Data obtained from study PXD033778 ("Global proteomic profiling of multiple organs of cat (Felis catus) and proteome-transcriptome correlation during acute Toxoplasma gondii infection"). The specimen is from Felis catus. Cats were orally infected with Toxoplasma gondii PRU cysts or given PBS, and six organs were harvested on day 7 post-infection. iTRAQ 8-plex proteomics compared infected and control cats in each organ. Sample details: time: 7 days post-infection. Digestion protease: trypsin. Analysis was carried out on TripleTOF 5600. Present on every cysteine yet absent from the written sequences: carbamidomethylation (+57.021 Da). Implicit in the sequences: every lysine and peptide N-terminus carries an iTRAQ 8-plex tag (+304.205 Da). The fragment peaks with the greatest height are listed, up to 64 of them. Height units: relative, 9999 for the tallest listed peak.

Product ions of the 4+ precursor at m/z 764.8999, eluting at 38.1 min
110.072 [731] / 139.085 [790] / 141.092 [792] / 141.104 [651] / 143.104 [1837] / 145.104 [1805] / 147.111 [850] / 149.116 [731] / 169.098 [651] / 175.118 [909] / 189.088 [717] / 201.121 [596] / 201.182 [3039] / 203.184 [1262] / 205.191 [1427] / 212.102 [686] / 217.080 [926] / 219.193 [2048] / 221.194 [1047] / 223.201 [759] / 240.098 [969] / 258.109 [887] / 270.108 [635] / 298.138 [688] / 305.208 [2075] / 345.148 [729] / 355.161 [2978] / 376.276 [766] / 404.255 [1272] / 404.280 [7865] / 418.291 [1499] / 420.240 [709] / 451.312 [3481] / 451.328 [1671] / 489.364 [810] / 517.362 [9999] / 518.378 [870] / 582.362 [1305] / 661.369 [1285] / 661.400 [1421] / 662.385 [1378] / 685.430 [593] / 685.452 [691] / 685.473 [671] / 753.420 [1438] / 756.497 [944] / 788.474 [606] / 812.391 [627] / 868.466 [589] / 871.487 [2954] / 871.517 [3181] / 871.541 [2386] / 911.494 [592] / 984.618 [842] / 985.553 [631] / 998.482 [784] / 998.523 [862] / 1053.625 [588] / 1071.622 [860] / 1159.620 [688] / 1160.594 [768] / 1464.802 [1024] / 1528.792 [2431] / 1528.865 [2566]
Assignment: VIPAADLSEQISTAGTEASGTGNMK
Assignment confidence: confident, 99%
Formula: C115[13C]14H218N34[15N]2O46S
Calculated mass: 3055.5957 Da
Precursor error: -8.2 ppm
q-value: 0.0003
Order not fixed by the main ion series: P3-A4, E9-S12, T13-A18, G20-T21, G22-N23
Peaks accounted for:
258.109 int. AAD
355.161 int. PAAD
404.280 b1
451.312 y1
489.364 a2
517.362 b2
582.362 y2
685.452 b4
753.420 y4
756.497 b5
871.517 b6
911.494 y6
984.618 b7
998.523 y7
1053.625 b8-H2O
1071.622 b8
1528.792 prec²⁺
1528.865 b12